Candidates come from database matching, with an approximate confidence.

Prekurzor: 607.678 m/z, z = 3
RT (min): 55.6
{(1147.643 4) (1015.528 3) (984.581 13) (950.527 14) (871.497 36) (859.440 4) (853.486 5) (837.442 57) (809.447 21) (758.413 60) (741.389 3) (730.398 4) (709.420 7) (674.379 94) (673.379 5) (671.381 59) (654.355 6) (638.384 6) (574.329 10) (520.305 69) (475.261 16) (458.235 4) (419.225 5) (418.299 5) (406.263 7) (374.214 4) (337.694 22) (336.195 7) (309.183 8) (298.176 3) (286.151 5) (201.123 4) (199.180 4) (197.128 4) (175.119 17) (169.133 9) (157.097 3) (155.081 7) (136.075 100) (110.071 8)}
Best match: [TMTpro]-TNPGYLLSPVTAQR
Chance of being right: 99%
Modified residues: a TMTpro tag on the N-terminus
Formula: C75[13C]7H134N20[15N]2O24
Theoretical neutral mass: 1820.0117 Da
Bonds covered: 11 of 13
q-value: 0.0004
Protein: Phosphatidylinositol 4-phosphate 3-kinase C2 domain-containing subunit alpha (PIK3C2A, O00443)
Precursor neutral mass: 1820.012 Da
Residues whose order the peaks leave open: P3-G4, A12-Q13
Peak labels:
| m/z | ion |
|---|---|
| 136.075 | Y immonium |
| 155.081 | internal PG |
| 169.133 | internal PV-CO |
| 175.119 | y1 |
| 197.128 | internal PV |
| 201.123 | internal LS |
| 286.151 | y2-NH3 |
| 298.176 | internal LSP |
| 336.195 | y6++ |
| 374.214 | y3 |
| 406.263 | b1 |
| 458.235 | y4-NH3 |
| 475.261 | y4 |
| 520.305 | b2 |
| 574.329 | y5 |
| 654.355 | y6-NH3 |
| 671.381 | y6 |
| 674.379 | b4 |
| 741.389 | y7-NH3 |
| 758.413 | y7 |
| 809.447 | a5 |
| 837.442 | b5 |
| 853.486 | y8-H2O |
| 871.497 | y8 |
| 950.527 | b6 |
| 984.581 | y9 |
| 1147.643 | y10 |

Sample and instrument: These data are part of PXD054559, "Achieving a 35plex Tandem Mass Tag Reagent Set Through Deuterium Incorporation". Derived from Homo sapiens. Recorded for this sample: material: cells. The enzyme used for digestion was trypsin. Method used for fragmentation: HCD.